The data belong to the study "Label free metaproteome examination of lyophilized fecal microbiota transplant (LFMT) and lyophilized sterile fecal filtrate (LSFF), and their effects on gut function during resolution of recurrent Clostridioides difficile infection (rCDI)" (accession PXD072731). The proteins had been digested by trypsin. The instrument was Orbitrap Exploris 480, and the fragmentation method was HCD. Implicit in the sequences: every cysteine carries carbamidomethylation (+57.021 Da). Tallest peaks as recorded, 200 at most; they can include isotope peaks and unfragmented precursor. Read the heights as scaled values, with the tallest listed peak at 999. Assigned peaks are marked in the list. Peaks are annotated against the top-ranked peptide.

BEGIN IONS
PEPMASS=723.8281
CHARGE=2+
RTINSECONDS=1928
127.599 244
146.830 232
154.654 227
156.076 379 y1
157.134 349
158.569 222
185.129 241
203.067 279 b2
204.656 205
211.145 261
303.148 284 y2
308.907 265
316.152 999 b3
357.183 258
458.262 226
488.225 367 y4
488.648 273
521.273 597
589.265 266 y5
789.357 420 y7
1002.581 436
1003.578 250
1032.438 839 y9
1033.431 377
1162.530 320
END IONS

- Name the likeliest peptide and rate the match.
  SDLVNEEATGQFH - 0.99

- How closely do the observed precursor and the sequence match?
  The error is -0.4 ppm, given a calculated m/z of 723.8284.

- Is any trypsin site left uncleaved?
  None.